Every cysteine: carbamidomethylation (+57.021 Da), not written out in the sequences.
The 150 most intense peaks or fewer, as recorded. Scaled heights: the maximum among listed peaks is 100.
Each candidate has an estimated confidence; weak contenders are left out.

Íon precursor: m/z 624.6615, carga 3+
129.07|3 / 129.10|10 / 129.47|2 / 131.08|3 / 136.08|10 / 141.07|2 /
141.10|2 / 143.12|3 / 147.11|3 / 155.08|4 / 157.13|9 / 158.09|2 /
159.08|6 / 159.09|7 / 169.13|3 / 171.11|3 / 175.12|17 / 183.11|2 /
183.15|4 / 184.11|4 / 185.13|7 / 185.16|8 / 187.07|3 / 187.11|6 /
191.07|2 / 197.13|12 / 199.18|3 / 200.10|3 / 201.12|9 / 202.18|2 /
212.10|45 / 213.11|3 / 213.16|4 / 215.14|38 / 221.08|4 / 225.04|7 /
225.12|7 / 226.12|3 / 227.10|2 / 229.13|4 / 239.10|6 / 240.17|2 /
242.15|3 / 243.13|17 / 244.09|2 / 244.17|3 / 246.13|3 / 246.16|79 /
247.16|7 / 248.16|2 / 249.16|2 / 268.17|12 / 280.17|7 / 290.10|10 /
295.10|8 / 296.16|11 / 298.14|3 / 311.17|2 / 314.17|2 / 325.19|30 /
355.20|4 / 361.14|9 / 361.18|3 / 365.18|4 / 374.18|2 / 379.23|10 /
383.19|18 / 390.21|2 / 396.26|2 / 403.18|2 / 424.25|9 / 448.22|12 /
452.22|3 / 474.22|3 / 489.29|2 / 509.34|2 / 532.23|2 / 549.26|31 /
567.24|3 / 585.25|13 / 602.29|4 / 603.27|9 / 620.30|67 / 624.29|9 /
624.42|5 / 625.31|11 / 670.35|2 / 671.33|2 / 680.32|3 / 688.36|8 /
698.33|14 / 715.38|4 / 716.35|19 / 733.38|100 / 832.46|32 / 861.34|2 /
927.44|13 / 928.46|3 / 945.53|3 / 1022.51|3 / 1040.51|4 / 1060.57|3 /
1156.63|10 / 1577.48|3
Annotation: y1 (175.12) | y2 (246.16) | y3 (361.18) | y4 (448.22) | y5 (549.26) | y6 (620.30) | y7 (733.38) | y8 (832.46) | y9 (945.53) | y11 (1156.63) | b2 (243.13) | b3 (314.17) | b6 (603.27) | b7 (716.35) | b9 (927.44) | b10 (1040.51) | y1-NH3 (158.09) | y2-NH3 (229.13) | y5-NH3 (532.23) | y6-H2O (602.29) | y7-H2O (715.38) | b2-H2O (225.12) | b3-H2O (296.16) | b4-H2O (383.19) | b6-H2O (585.25) | b7-H2O (698.33) | b10-H2O (1022.51) | a2 (215.14) | AS-CO internal (131.08) | AS-H2O internal (141.07) | LA-CO internal (157.13) | AS internal (159.08) | PN-CO internal (184.11) | LA internal (185.13) | LV-CO internal (185.16) | DA internal (187.07) | PN internal (212.10) | LV internal (213.16) | SSD internal (290.10) | IPN internal (325.19) | ASSD internal (361.14) | SSDI internal (403.18) | PNLV internal (424.25) | PN internal isotope (213.11) | y2 isotope (247.16)
Proposed peptides:
  ELASSDIPNLVLATSDAR | near certain, 99%
Calculated monoisotopic mass: 1870.9636 Da
Intensity explained: 74%
Cleavages seen: 13 of 17
Neutral mass: 1870.963 Da

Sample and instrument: Origin (species): Verticillium dahliae JR2. Conditions of this sample: strain: JR2; material: mycelium; medium: potato dextrose medium; time: 5 days growth; extract: GFP-Trap pull-down eluate. enzyme=trypsin. Note that the instrument was Q Exactive HF. Processing: isotope clusters collapsed and converted to charge 1; other peaks left as measured.